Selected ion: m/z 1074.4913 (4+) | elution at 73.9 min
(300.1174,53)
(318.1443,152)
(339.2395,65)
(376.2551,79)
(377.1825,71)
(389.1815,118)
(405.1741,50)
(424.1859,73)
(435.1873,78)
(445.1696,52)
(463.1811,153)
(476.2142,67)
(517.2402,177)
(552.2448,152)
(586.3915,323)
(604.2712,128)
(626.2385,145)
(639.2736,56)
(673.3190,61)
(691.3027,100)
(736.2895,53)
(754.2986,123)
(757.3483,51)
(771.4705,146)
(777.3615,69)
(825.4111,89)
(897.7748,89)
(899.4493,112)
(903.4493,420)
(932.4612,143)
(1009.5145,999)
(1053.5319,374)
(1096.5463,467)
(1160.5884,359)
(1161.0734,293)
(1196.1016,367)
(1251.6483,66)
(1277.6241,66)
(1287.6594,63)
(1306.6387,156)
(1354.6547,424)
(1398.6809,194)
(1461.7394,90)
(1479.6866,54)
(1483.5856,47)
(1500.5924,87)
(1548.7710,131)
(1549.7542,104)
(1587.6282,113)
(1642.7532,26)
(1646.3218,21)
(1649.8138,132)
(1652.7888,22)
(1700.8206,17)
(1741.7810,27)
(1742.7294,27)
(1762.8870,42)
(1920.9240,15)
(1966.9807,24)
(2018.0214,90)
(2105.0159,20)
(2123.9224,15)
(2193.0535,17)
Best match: DSPYYQGFESYYSPGYAQSSPGTLTSSSQAGMEGQPLKTK (99%)
Precursor error: +0.8 ppm; Intensity explained: 75%; Backbone bonds with an ion: 22 of 39; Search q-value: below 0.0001; Protein: Zinc finger protein 609 (Znf609, Q8BZ47); Residues: 887-926; Taxon: Mus musculus
Marked peaks: b3 at 300.1174 | internal PGY at 318.1443 | internal PLK at 339.2395 | y3 at 376.2551 | internal PGYA at 389.1815 | internal YSPG at 405.1741 | internal PYY at 424.1859 | a4 at 435.1873 | b4-H2O at 445.1696 | b4 at 463.1811 | internal PGYAQ at 517.2402 | internal PYYQ at 552.2448 | y5 at 586.3915 | internal PGYAQS at 604.2712 | b5 at 626.2385 | b6-H2O at 736.2895 | b6 at 754.2986 | y7 at 771.4705 | y16^2 at 825.4111 | y27^3 at 903.4493 | y18^2 at 932.4612 | y20^2 at 1009.5145 | y22^2 at 1096.5463 | y23^2 at 1160.5884 | y24^2 at 1196.1016 | y25^2 at 1277.6241 | y12 at 1287.6594 | y27^2 at 1354.6547 | y14 at 1461.7394 | y29^2 at 1479.6866 | b12-NH3 at 1483.5856 | b12 at 1500.5924 | y15 at 1548.7710 | b13 at 1587.6282 | y16 at 1649.8138 | y17 at 1762.8870 | y20 at 2018.0214 | y21 at 2105.0159

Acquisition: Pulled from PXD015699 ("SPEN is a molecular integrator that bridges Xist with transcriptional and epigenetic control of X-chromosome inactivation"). Sample from Mus musculus. Conditions of this sample: material: nuclear extract; extract: GFP-trap immunoprecipitate. Protein digestion was performed with trypsin. Instrument: Q Exactive HF-X (fragmentation by HCD).